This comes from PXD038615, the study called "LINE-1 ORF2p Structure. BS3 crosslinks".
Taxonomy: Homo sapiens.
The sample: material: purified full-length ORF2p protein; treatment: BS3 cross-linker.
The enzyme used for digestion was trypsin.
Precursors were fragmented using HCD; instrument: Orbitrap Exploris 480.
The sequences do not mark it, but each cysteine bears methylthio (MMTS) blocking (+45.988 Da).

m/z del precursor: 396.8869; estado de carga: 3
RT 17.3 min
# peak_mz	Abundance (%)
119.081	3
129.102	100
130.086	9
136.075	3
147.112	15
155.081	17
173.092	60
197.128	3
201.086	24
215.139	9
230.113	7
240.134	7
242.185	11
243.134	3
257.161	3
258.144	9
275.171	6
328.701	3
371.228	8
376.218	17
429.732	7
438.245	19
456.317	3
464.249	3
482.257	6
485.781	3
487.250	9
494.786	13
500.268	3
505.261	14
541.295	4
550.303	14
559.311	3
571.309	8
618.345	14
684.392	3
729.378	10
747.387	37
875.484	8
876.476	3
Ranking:
  AELKEIETQK: 99%
Mods: none | Cleavages seen: 9 of 9 | Source protein: LINE-1 retrotransposable element ORF2 protein (O00370) | Neutral mass: 1187.639 Da
Annotated peaks: 129.102 is y1-H2O+, 173.092 is a2+, 747.387 is y6+, 201.086 is b2+, 438.245 is y7++, 376.218 is y3+, 147.112 is y1+, 550.303 is y9-H2O++, 505.261 is y4+, 618.345 is y5+, 494.786 is y8++, 242.185 is int. LK, 729.378 is y6-H2O+, 258.144 is y2-NH3+, 215.139 is int. EL-CO, 130.086 is y1-NH3+, 487.250 is y4-H2O+, 571.309 is b5+, 371.228 is int. ELK, 875.484 is y7+, 230.113 is int. TQ, 429.732 is y7-NH3++, 275.171 is y2+, 485.781 is y8-H2O++, 500.268 is int. ELKE, 559.311 is y9++, 243.134 is int. EL, 257.161 is y2-H2O+, 684.392 is b6+